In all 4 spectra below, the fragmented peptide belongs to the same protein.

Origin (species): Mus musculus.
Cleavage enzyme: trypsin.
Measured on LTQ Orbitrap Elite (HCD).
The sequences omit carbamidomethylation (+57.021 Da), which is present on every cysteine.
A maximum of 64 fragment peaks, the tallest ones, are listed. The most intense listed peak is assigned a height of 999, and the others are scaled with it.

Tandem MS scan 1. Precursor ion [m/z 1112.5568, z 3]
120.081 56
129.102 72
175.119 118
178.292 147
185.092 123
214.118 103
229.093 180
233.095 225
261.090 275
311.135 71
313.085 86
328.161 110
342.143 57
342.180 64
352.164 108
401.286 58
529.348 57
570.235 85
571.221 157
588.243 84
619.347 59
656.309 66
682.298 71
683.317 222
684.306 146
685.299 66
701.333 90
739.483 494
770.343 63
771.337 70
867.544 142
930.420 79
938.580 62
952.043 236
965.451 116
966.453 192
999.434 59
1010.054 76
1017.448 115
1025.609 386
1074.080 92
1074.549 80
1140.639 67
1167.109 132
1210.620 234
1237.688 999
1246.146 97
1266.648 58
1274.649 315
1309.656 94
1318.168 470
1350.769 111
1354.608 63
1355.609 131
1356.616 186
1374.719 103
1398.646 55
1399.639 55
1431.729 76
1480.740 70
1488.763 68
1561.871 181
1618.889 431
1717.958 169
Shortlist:
- EMVNNLSGASGEEDGKVGPNLPDSAQPLQLLR, probability 0.99
What each peak is: 175.119: y1+, 214.118: VN internal, 229.093: NN internal, 233.095: a2+, 261.090: b2+, 328.161: VNN internal, 342.143: b3-H2O+, 342.180: NNL internal, 401.286: y3+, 529.348: y4+, 570.235: b5-H2O+, 571.221: b5-NH3+, 588.243: b5+, 619.347: y11++, 683.317: b6-H2O+, 684.306: b6-NH3+, 701.333: b6+, 739.483: y6+, 770.343: b7-H2O+, 771.337: b7-NH3+, 867.544: y7+, 938.580: y8+, 952.043: y18++, 1025.609: y9+, 1074.080: y20++, 1140.639: y10+, 1167.109: y22++, 1210.620: y23++, 1237.688: y11+, 1246.146: y24++, 1274.649: y25++, 1309.656: y26-NH3++, 1318.168: y26++, 1350.769: y12+, 1374.719: y27++, 1431.729: y28++, 1488.763: y29++, 1561.871: y14+, 1618.889: y15+, 1717.958: y16+

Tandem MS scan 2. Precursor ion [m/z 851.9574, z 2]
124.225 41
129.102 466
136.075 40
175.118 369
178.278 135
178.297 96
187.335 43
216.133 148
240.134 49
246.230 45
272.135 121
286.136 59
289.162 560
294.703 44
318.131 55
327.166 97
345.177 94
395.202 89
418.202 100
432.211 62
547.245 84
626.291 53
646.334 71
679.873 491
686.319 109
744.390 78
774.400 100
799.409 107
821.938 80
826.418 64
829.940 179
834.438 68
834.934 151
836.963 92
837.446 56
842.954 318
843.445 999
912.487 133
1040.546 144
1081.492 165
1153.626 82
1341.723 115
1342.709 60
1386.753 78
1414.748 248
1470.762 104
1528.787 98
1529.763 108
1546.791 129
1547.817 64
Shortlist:
- SKESTLQLIREENR, probability 0.99
What each peak is: 175.118: y1+, 216.133: b2+, 272.135: y2-NH3+, 289.162: y2+, 318.131: EST internal, 327.166: b3-H2O+, 345.177: b3+, 418.202: y3+, 432.211: b4+, 547.245: y4+, 646.334: b6+, 679.873: y11++, 686.319: y5-NH3+, 744.390: y12++, 774.400: b7+, 799.409: y6-NH3+, 842.954: p-H2O++, 843.445: p-NH3++, 912.487: y7-NH3+, 1040.546: y8-NH3+, 1153.626: y9-NH3+, 1341.723: y11-NH3+, 1386.753: a12+, 1414.748: b12+, 1470.762: y12-NH3+, 1528.787: b13+

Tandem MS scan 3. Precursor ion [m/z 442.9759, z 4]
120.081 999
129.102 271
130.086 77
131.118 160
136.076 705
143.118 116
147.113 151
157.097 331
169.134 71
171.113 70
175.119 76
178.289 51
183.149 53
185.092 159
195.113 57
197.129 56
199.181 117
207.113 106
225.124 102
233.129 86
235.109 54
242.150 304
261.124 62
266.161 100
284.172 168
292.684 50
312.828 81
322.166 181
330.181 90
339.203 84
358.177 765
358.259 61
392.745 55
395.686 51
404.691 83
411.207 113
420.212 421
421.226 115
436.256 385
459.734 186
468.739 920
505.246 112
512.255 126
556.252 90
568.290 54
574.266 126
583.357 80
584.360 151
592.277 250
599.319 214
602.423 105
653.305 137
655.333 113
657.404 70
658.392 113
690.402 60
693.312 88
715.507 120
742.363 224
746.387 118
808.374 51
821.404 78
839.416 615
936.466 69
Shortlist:
- LQPPYFSPPSSFHHK, probability 0.99
What each peak is: 120.081: imm. F, 129.102: y1-H2O+, 130.086: y1-NH3+, 136.076: imm. Y, 147.113: y1+, 157.097: SP-CO internal, 185.092: SP internal, 195.113: PP internal, 207.113: FS-CO internal, 225.124: b2-NH3+, 233.129: PY-CO internal, 235.109: FS internal, 242.150: b2+, 261.124: PY internal, 266.161: y2-H2O+, 284.172: y2+, 312.828: y8+++, 339.203: b3+, 358.177: PPY internal, 411.207: y7-H2O++, 420.212: y7++, 436.256: b4+, 459.734: y8-H2O++, 468.739: y8++, 505.246: PPYF internal, 512.255: y9++, 556.252: PSSFH internal, 592.277: PPYFS internal, 599.319: b5+, 653.305: PPSSFH internal, 655.333: y5+, 693.312: PSSFHH internal, 742.363: y6+, 746.387: b6+, 821.404: y7-H2O+, 839.416: y7+, 936.466: y8+

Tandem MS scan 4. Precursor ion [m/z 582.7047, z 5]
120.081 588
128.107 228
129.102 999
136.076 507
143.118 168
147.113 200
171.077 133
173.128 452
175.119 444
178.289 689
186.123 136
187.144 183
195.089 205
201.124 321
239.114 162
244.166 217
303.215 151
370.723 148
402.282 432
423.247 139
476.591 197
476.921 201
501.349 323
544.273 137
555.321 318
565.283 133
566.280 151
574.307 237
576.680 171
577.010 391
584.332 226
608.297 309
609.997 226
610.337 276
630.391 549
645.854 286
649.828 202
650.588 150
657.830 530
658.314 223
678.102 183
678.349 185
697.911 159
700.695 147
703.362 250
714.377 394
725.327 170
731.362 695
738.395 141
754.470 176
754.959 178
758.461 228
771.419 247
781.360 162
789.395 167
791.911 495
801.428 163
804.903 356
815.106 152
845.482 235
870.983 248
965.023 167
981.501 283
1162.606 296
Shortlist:
- VTLGHEESQTSSLLHKDTTSQEVVKR, probability 0.99
What each peak is: 173.128: a2+, 175.119: y1+, 201.124: b2+, 303.215: y2+, 370.723: y6-H2O++, 402.282: y3+, 423.247: y7++, 476.591: y12+++, 476.921: y12+++ M+1, 501.349: y4+, 609.997: y16+++, 610.337: y16+++ M+1, 630.391: y5+, 645.854: y11++, 714.377: y12++, 758.461: y6+, 845.482: y7+, 870.983: y15++, 965.023: y17++, 1162.606: y10+

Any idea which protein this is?
Protein chibby homolog 2 (Cby2, Q32MG2).

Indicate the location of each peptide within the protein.
LQPPYFSPPSSFHHK (141-155), VTLGHEESQTSSLLHKDTTSQEVVKR (204-229), SKESTLQLIREENR (239-252), EMVNNLSGASGEEDGKVGPNLPDSAQPLQLLR (326-357).

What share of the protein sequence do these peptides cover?
They account for 87 of the protein's 446 residues (20%).